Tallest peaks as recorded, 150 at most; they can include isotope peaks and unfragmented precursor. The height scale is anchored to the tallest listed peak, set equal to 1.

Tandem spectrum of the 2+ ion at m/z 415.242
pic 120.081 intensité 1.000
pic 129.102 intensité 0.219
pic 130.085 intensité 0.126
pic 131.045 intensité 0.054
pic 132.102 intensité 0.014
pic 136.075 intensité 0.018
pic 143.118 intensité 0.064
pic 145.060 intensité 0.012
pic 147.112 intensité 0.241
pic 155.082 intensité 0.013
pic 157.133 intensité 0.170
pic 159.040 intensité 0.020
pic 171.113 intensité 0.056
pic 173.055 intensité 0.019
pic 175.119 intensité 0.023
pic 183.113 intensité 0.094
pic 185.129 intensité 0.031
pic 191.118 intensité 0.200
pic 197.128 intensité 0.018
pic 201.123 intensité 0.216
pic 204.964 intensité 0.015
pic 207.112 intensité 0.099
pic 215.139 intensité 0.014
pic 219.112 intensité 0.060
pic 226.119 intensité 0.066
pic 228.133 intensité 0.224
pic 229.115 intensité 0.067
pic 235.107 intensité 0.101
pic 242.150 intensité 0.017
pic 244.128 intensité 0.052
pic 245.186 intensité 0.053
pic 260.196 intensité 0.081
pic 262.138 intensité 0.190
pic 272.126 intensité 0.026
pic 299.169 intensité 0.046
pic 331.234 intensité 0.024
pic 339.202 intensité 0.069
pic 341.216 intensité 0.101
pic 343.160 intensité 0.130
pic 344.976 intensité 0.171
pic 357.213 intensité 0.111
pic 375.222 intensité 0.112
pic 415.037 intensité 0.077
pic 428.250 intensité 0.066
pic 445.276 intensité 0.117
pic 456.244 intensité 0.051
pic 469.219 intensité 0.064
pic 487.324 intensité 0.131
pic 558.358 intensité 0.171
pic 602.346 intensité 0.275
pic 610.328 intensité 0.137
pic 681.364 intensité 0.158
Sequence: [Carbamyl]-ALDLNLK
Confidence: weak, 45%
Also possible: [Carbamyl]-ALDINIK (weak, 45%)
These differ only by I and L, which have the same mass.
Precursor neutral mass: 828.469 Da
Ion assignments for the leading candidate:
602.35: y5
147.11: y1
228.13: b2
129.10: y1-H2O
487.32: y4
343.16: b3
130.09: y1-NH3
357.21: y3-NH3
341.22: internal LNL
260.20: y2
428.25: a4
456.24: b4

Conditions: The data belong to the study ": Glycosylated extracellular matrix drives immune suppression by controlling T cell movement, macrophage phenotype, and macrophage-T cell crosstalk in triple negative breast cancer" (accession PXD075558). Taxon: Homo sapiens. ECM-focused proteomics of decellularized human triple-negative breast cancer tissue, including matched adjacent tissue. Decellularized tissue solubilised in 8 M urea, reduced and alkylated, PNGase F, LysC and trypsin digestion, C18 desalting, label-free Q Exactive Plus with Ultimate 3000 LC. The protein sample was treated with trypsin for digestion.